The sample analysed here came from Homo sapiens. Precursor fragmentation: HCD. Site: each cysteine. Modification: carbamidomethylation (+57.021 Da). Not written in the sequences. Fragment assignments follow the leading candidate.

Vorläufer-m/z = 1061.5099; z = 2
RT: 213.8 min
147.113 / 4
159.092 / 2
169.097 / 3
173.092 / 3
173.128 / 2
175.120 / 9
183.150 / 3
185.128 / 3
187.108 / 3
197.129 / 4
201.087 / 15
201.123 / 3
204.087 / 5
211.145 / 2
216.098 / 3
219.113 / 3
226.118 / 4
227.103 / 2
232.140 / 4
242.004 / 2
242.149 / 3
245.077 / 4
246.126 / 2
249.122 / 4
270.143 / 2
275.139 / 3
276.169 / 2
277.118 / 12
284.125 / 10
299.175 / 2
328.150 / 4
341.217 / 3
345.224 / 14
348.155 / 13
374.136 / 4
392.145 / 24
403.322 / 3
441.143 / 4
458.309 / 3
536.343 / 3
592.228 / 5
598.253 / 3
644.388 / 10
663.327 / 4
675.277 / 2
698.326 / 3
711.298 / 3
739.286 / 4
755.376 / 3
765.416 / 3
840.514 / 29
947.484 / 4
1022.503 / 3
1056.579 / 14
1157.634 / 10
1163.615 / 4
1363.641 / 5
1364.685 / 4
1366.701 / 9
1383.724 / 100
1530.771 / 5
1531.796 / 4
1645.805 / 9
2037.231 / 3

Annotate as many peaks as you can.
1383.724 → y12
840.514 → y7
392.145 → internal FED
201.087 → b2
345.224 → y3
1056.579 → y9
348.155 → b3
277.118 → internal EF
644.388 → y5
1157.634 → y10
1645.805 → y14
1366.701 → y12-NH3
175.120 → y1
1530.771 → y13
592.228 → b5
739.286 → b6
245.077 → internal ED
374.136 → internal FED-H2O
197.129 → internal PV
249.122 → internal EF-CO
232.140 → y2
328.150 → internal PET
458.309 → y4
173.092 → a2
711.298 → a6
159.092 → immonium W
227.103 → internal PE

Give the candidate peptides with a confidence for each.
AEFEDFPETSEPVWILGR
Chance of being right: 0.99
Next best: none found

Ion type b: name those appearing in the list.
b2, b3, b5 and b6.